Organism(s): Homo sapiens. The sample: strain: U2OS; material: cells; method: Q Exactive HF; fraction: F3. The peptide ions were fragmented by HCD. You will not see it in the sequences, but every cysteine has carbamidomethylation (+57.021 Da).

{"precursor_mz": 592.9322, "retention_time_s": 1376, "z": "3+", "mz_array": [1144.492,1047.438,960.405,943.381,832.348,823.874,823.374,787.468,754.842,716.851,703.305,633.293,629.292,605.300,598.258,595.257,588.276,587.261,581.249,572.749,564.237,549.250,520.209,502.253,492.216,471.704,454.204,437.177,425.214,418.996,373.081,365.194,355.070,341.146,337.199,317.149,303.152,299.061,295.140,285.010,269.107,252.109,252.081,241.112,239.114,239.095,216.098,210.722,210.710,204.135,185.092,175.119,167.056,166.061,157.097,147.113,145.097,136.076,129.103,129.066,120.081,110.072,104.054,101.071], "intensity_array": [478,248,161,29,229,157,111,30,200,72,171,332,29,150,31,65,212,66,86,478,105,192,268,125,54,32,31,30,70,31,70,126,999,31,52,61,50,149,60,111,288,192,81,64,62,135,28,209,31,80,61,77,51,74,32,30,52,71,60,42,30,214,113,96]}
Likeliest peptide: MHGGHLPSQEDYYSR
ID confidence: high
Mods: none; Theoretical neutral mass: 1775.7686 Da; Error: +3.5 ppm; From protein: Arginine-glutamic acid dipeptide repeats protein (RERE, Q9P2R6); Organism: Homo sapiens; Neutral mass: 1775.775 Da
Assigned peaks:
175.119 y1
425.214 y3
588.276 y4
703.305 y5
832.348 y6
960.405 y7
1047.438 y8
1144.492 y9
572.749 y9^2
629.292 y10^2
754.842 y13^2
823.374 y14^2
549.250 y14^3
269.107 b2
520.209 b5
633.293 b6
317.149 b6^2
595.257 b11^2
943.381 y7-NH3
471.704 y7-H2O^2
564.237 y9-NH3^2
241.112 a2
492.216 a5
605.300 a6
157.097 int. PS-CO
185.092 int. PS
216.098 int. SQ
252.109 int. HGG
365.194 int. GGHL
101.071 Q immonium
104.054 M immonium
110.072 H immonium
136.076 Y immonium
823.874 y14^2 13C